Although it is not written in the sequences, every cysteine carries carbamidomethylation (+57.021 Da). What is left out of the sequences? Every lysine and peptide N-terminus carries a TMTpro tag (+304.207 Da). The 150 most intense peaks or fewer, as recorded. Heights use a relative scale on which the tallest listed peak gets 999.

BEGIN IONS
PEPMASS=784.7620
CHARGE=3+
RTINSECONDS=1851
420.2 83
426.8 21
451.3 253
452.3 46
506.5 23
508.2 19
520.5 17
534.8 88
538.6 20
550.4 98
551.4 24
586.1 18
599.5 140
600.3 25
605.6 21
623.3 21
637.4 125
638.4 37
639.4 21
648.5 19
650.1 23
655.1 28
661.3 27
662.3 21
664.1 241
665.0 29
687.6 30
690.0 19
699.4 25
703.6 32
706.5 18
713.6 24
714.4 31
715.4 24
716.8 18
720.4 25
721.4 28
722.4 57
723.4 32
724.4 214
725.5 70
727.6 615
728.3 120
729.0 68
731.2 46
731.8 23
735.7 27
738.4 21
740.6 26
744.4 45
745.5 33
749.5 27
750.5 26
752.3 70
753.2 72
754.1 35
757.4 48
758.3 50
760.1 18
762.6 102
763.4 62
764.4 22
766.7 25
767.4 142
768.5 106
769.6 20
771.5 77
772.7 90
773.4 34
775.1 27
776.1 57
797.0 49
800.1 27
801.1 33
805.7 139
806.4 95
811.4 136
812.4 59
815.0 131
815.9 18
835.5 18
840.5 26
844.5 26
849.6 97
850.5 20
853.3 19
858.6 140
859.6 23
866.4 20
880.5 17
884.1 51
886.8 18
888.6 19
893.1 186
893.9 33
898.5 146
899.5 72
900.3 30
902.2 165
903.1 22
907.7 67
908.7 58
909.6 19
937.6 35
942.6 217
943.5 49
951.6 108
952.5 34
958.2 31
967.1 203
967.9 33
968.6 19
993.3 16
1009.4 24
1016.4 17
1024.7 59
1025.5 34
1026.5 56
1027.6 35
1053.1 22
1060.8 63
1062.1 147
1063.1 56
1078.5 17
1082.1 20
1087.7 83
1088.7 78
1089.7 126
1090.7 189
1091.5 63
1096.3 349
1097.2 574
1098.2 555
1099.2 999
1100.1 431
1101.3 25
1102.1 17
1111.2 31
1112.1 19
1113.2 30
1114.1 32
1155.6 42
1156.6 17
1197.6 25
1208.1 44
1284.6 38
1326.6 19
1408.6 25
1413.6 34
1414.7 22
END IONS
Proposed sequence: DKSEEEQSSSSVK
Chance of being right: 99%
Modifications: only the fixed ones | Molecular formula: C80[13C]21H169N19[15N]6O37 | Theoretical neutral mass: 2351.2638 Da | Share of listed intensity explained: 36% | Bond coverage: 11 of 12 | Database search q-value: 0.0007 | Peptide ends: one end was not made by the enzyme | Stretches of unproven order: K2-S3
Peak identities: 451.3 y1; 550.4 y2; 637.4 y3; 724.4 y4; 811.4 y5; 898.5 y6; 1026.5 y7; 1155.6 y8; 1284.6 y9; 1413.6 y10; 967.1 y12++; 420.2 b1; 534.8 b4++; 1197.6 b5; 599.5 b5++; 664.1 b6++; 727.6 b7++; 815.0 b9++; 858.6 b10++; 902.2 b11++; 951.6 b12++; 762.6 b8-H2O++; 849.6 b10-H2O++; 893.1 b11-H2O++; 942.6 b12-H2O++; 452.3 y1 isotope; 551.4 y2 isotope; 638.4 y3 isotope; 725.5 y4 isotope; 812.4 y5 isotope; 899.5 y6 isotope; 1027.6 y7 isotope; 1156.6 y8 isotope; 1414.7 y10 isotope

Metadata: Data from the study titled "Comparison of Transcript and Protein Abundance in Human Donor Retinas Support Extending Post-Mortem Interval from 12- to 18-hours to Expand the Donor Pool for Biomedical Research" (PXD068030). The origin of the sample is Homo sapiens. Conditions of this sample: material: retina (macular punch inferior to fovea); mixed in multiplex: post-mortem interval 12 h and 18 h, 7 donors; fraction: high pH fraction 23% acetonitrile. The digestion used trypsin. The instrument was Orbitrap Eclipse, and the fragmentation method was CID. Fragments were measured at unit resolution, so match them within 0.5 m/z.